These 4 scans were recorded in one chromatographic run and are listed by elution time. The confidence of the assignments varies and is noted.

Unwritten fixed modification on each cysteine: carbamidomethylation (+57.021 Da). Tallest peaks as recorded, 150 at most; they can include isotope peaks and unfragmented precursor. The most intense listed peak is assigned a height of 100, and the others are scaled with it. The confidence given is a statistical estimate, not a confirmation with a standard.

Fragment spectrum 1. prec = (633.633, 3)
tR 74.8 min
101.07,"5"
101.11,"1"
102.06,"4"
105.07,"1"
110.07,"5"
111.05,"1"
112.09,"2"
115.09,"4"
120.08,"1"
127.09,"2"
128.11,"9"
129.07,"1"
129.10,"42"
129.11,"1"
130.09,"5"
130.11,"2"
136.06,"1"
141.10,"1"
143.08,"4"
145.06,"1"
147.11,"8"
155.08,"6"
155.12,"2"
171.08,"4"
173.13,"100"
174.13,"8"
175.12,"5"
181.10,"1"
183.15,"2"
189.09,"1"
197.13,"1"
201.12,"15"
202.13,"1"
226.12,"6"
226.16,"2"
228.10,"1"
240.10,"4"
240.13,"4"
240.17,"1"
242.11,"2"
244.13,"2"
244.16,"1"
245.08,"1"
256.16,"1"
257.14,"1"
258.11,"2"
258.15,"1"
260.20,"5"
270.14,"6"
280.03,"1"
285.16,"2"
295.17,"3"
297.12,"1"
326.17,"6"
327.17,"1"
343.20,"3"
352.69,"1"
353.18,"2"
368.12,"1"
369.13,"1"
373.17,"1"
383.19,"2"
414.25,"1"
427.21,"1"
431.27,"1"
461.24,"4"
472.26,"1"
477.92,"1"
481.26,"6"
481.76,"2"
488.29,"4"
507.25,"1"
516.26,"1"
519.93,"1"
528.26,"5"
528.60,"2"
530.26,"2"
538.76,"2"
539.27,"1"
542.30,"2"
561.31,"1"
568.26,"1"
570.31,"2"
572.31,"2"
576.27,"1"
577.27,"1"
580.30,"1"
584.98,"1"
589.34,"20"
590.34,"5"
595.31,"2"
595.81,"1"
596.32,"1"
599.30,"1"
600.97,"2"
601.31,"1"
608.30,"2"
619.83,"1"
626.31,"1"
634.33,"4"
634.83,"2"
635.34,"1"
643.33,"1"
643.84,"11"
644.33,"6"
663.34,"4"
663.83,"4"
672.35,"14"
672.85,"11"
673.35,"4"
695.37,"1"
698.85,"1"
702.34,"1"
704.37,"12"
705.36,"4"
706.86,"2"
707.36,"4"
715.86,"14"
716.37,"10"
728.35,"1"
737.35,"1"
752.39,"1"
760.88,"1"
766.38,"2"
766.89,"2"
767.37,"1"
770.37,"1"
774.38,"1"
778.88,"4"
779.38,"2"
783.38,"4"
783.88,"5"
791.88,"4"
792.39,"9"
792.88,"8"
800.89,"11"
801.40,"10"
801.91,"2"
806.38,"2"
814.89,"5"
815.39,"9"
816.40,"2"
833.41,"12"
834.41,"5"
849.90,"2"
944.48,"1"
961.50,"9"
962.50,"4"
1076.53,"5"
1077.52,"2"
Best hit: SIS(+79.97)TSGPLDKEDTGRQK - confident, 98%
PTMs: phosphorylation on S3
Chemical formula: C74H128N23O33P
Intensity explained: 69%
Organism: Homo sapiens
Precursor neutral mass: 1897.877 Da
Order taken from the database: S1-I2, R15-Q16
Explained peaks:
m/z 147.11: y1 +K
m/z 431.27: y3 +RQ
m/z 488.29: y4 +G
m/z 589.34: y5 +T
m/z 295.17: y5++
m/z 704.37: y6 +D
m/z 352.69: y6++
m/z 833.41: y7 +E
m/z 961.50: y8 +K
m/z 481.26: y8++
m/z 1076.53: y9 +D
m/z 538.76: y9++
m/z 595.31: y10++ +L
m/z 643.84: y11++ +P
m/z 672.35: y12++ +G
m/z 715.86: y13++ +S
m/z 766.38: y14++ +T
m/z 201.12: b2 +SI
m/z 368.12: b3 +S(+79.97)
m/z 129.10: y1-H2O
m/z 130.09: y1-NH3
m/z 258.15: y2-NH3
m/z 414.25: y3-NH3
m/z 572.31: y5-NH3
m/z 815.39: y7-H2O
m/z 944.48: y8-NH3
m/z 530.26: y9-NH3++
m/z 663.34: y12-H2O++
m/z 663.83: y12-NH3++
m/z 706.86: y13-H2O++
m/z 707.36: y13-NH3++
m/z 800.89: y15-H3PO4++
m/z 270.14: b3-H3PO4
m/z 173.13: a2
m/z 600.97: parent-H3PO4+++
m/z 127.09: int. GP-CO
m/z 145.06: int. SG
m/z 155.08: int. GP
m/z 171.08: int. TS-H2O
m/z 189.09: int. TS
m/z 242.11: int. SGP
m/z 244.13: int. DK
m/z 245.08: int. ED
m/z 326.17: int. PLD
m/z 373.17: int. DKE
m/z 383.19: int. GPLD
m/z 101.07: imm Q
m/z 101.11: imm K
m/z 102.06: imm E
m/z 112.09: imm R-NH3
m/z 130.11: y1-H2O 13C
m/z 174.13: a2 13C
m/z 202.13: b2 13C
m/z 327.17: int. PLD 13C
m/z 481.76: y8++ 13C
m/z 590.34: y5 13C
m/z 595.81: y10++ 13C
m/z 601.31: parent-H3PO4+++ 13C
m/z 672.85: y12++ 13C
m/z 673.35: y12++ 13C2
m/z 716.37: y13++ 13C
m/z 766.89: y14++ 13C
m/z 801.40: y15-H3PO4++ 13C
m/z 801.91: y15-H3PO4++ 13C2
m/z 816.40: y7-H2O 13C
m/z 962.50: y8 13C

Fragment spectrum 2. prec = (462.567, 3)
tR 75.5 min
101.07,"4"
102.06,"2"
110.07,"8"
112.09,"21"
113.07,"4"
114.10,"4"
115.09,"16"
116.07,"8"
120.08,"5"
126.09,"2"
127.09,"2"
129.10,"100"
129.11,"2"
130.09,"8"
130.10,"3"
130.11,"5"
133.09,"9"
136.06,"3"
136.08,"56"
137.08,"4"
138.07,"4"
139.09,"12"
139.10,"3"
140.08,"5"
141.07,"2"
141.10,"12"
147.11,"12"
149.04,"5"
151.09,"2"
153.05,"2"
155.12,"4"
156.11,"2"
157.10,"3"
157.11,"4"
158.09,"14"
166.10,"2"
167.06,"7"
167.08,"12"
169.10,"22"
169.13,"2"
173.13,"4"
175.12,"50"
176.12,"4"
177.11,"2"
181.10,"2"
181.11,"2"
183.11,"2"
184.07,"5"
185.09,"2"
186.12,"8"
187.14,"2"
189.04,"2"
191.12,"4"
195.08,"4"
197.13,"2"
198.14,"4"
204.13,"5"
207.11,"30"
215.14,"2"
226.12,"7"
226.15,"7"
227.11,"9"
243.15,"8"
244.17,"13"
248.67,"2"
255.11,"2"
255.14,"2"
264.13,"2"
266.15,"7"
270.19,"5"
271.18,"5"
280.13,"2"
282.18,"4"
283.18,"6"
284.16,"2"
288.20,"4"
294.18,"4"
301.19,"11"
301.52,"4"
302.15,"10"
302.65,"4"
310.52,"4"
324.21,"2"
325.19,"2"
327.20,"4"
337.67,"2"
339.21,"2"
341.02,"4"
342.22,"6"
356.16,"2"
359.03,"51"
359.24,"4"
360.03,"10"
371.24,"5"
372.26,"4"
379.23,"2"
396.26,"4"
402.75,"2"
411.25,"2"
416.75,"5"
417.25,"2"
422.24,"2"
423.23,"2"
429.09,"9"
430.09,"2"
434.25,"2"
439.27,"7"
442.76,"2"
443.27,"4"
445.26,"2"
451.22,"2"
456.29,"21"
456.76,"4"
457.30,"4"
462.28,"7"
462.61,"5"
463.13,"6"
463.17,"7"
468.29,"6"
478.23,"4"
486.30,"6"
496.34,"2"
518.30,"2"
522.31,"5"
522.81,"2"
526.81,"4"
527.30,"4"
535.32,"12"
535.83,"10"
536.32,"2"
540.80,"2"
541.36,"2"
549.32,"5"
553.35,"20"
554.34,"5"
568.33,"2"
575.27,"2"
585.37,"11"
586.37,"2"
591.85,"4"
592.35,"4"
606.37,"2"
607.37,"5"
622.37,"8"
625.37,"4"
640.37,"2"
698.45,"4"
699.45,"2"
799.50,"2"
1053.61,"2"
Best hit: AYGGS(+79.97)ATIVNKPK - leaning, 80%; alternatively AY(+79.97)GGSATIVNKPK - doubtful, 15%
Same sequence; the site is what is uncertain.
Organism: Homo sapiens
Precursor neutral mass: 1384.679 Da
Explained peaks (best match):
m/z 147.11: y1 +K
m/z 244.17: y2 +P
m/z 372.26: y3 +K
m/z 486.30: y4 +N
m/z 585.37: y5 +V
m/z 698.45: y6 +I
m/z 799.50: y7 +T
m/z 129.10: y1-H2O
m/z 130.09: y1-NH3
m/z 226.15: y2-H2O
m/z 468.29: y4-H2O
m/z 1053.61: y11-H3PO4
m/z 527.30: y11-H3PO4++
m/z 207.11: a2
m/z 264.13: a3
m/z 136.08: imm Y
m/z 137.08: imm Y 13C
m/z 586.37: y5 13C
m/z 699.45: y6 13C

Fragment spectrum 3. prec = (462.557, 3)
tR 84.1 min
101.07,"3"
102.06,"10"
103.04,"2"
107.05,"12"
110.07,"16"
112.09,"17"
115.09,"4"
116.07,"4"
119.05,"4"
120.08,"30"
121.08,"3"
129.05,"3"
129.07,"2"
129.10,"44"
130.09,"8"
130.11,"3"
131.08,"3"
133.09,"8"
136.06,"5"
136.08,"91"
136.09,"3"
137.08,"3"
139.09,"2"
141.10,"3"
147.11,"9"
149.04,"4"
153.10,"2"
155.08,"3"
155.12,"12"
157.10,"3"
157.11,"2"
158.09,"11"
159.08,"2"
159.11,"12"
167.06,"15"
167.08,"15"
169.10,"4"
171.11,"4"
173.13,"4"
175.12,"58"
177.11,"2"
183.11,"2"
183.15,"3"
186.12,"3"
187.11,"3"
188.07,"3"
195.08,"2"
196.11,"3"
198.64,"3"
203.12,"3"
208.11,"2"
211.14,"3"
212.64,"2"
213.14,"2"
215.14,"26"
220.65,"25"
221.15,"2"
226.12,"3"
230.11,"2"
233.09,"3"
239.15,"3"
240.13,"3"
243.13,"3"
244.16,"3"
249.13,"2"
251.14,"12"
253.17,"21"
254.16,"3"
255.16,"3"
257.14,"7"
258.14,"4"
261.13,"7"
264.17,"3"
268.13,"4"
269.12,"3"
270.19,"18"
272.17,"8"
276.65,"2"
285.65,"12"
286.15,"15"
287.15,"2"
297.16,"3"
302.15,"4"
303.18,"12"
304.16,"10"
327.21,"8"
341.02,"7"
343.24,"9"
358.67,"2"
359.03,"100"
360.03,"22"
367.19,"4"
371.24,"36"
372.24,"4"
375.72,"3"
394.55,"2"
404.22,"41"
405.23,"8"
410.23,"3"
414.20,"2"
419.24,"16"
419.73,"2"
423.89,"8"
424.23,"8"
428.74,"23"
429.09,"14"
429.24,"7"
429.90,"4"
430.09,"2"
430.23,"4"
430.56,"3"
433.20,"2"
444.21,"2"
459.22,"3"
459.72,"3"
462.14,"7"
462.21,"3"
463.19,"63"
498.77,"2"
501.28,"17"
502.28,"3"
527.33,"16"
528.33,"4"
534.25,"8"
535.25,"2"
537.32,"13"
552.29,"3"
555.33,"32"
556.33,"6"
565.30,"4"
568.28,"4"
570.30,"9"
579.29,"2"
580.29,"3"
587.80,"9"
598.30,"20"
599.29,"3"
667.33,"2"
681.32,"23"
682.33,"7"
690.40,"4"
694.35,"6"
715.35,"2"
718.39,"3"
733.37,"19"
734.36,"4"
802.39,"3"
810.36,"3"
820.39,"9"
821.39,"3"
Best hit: IRTPSYS(+79.97)PTQR - confident, 99%
PTMs: phosphorylation on S7
Chemical formula: C56H93N18O21P
Intensity explained: 39%
Organism: Homo sapiens
Precursor neutral mass: 1384.649 Da
Order taken from the database: I1-R2, P4-S5
Explained peaks:
m/z 175.12: y1 +R
m/z 303.18: y2 +Q
m/z 404.22: y3 +T
m/z 501.28: y4 +P
m/z 251.14: y4++
m/z 270.19: b2 +IR
m/z 371.24: b3 +T
m/z 186.12: b3++
m/z 555.33: b5 +PS
m/z 718.39: b6 +Y
m/z 157.11: y1-H2O
m/z 158.09: y1-NH3
m/z 286.15: y2-NH3
m/z 570.30: y5-H3PO4
m/z 285.65: y5-H3PO4++
m/z 733.37: y6-H3PO4
m/z 367.19: y6-H3PO4++
m/z 820.39: y7-H3PO4
m/z 459.22: y8-H3PO4++
m/z 587.80: y10-H3PO4++
m/z 253.17: b2-NH3
m/z 537.32: b5-H2O
m/z 343.24: a3
m/z 527.33: a5
m/z 690.40: a6
m/z 429.90: parent-H3PO4+++
m/z 101.07: imm Q
m/z 112.09: imm R-NH3
m/z 136.08: imm Y
m/z 137.08: imm Y 13C
m/z 287.15: y2-NH3 13C
m/z 372.24: b3 13C
m/z 405.23: y3 13C
m/z 430.23: parent-H3PO4+++ 13C
m/z 430.56: parent-H3PO4+++ 13C2
m/z 459.72: y8-H3PO4++ 13C
m/z 528.33: a5 13C
m/z 556.33: b5 13C
m/z 734.36: y6-H3PO4 13C

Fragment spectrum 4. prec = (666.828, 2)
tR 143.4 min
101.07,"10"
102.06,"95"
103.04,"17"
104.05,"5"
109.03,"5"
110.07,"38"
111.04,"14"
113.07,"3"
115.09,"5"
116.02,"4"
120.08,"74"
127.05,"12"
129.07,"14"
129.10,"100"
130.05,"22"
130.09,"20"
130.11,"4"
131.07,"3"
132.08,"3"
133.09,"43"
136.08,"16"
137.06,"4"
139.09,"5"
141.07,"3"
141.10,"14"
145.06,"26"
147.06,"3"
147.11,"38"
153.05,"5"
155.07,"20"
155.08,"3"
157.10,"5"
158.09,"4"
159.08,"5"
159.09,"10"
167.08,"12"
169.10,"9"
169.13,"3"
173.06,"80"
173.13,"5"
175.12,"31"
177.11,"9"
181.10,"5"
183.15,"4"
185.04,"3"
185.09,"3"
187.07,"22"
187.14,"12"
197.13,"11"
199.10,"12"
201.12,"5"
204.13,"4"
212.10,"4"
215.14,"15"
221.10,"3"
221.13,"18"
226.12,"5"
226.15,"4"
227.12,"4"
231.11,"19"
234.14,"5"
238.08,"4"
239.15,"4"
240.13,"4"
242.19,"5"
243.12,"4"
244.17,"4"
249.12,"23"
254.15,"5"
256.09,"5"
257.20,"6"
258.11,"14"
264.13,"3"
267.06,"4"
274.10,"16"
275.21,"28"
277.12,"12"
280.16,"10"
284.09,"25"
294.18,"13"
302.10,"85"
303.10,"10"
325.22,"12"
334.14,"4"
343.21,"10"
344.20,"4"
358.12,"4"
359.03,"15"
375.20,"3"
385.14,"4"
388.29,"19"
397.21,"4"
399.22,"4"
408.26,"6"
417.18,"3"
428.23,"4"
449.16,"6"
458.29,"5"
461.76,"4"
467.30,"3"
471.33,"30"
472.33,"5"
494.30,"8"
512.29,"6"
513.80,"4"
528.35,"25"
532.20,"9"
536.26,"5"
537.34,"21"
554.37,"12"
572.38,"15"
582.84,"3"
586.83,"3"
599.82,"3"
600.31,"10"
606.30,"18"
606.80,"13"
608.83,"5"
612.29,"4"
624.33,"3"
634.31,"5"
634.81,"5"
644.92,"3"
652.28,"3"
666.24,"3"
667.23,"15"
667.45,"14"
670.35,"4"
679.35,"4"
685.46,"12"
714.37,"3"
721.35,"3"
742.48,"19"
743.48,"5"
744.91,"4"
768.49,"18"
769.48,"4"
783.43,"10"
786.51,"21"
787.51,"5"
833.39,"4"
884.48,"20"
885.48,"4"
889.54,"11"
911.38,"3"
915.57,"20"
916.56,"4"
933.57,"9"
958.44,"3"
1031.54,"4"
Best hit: DGEFTLTT(+79.97)LKK - fairly confident, 85%; alternatively DGEFTLT(+79.97)TLKK - doubtful, 10%
Same sequence; the site is what is uncertain.
PTMs: phosphorylation on T8
Chemical formula: C56H94N13O22P
Intensity explained: 44%
Organism: Homo sapiens
Precursor neutral mass: 1331.641 Da
Order taken from the database: D1-G2, T7-T8
Explained peaks (best match):
m/z 147.11: y1 +K
m/z 275.21: y2 +K
m/z 388.29: y3 +L
m/z 670.35: y5 +TT(+79.97)
m/z 783.43: y6 +L
m/z 884.48: y7 +T
m/z 1031.54: y8 +F
m/z 173.06: b2 +DG
m/z 302.10: b3 +E
m/z 449.16: b4 +F
m/z 129.10: y1-H2O
m/z 130.09: y1-NH3
m/z 257.20: y2-H2O
m/z 471.33: y4-H3PO4
m/z 572.38: y5-H3PO4
m/z 685.46: y6-H3PO4
m/z 786.51: y7-H3PO4
m/z 933.57: y8-H3PO4
m/z 467.30: y8-H3PO4++
m/z 600.31: y10-H2O++
m/z 284.09: b3-H2O
m/z 532.20: b5-H2O
m/z 145.06: a2
m/z 274.10: a3
m/z 334.14: int. GEF
m/z 102.06: imm E
m/z 120.08: imm F
m/z 130.11: y1-H2O 13C
m/z 303.10: b3 13C
m/z 472.33: y4-H3PO4 13C
m/z 787.51: y7-H3PO4 13C
m/z 885.48: y7 13C

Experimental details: This sample is of Homo sapiens origin. Recorded for this sample: health: multiple myeloma; strain: AMO-1; extract: phosphopeptide enrichment (Fe3+-IMAC). For digestion, trypsin was used. Fragmentation was carried out by HCD, with Q Exactive Plus as the instrument.